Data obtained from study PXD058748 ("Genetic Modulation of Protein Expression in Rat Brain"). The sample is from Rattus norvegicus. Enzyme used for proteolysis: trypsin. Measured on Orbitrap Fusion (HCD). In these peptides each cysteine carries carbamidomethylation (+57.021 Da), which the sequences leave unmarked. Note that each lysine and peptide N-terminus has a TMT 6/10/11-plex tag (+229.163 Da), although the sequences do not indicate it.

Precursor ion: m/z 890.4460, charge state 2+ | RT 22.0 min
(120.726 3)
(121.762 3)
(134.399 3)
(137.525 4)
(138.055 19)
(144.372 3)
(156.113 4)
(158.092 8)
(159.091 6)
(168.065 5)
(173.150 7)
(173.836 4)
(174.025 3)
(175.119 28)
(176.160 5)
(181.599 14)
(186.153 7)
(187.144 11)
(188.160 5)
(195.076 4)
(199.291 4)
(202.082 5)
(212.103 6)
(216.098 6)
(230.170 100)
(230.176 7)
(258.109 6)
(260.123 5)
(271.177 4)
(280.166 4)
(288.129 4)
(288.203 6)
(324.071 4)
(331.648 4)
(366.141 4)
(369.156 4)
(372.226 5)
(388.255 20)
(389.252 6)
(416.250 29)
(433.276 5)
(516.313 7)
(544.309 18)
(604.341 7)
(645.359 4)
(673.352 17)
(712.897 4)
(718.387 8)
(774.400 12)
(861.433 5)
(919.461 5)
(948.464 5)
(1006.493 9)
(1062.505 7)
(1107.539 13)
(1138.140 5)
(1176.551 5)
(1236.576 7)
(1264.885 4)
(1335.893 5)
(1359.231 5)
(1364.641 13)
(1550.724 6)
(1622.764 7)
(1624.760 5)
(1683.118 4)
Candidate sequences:
* WQETSSNNSQTLR [near certain, 99%]
Molecular formula: C71[13C]4H119N22[15N]O27
Calculated monoisotopic mass: 1778.8750 Da
Error: +1.4 ppm
Intensity explained: 65%
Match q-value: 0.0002
Protein's organism: Rattus norvegicus
Observed mass: 1778.877 Da
Peak labels:
m/z 175.119: y1+
m/z 288.203: y2+
m/z 389.252: y3+
m/z 604.341: y5+
m/z 718.387: y6+
m/z 919.461: y8+
m/z 1006.493: y9+
m/z 1107.539: y10+
m/z 1236.576: y11+
m/z 1364.641: y12+
m/z 416.250: b1+
m/z 544.309: b2+
m/z 673.352: b3+
m/z 774.400: b4+
m/z 861.433: b5+
m/z 948.464: b6+
m/z 1062.505: b7+
m/z 1176.551: b8+
m/z 158.092: y1-NH3+
m/z 271.177: y2-NH3+
m/z 372.226: y3-NH3+
m/z 388.255: a1+
m/z 516.313: a2+
m/z 645.359: a3+
m/z 202.082: int(SN)
m/z 216.098: int(SQ)
m/z 258.109: int(QE)
m/z 159.091: immonium W
m/z 230.170: tag ion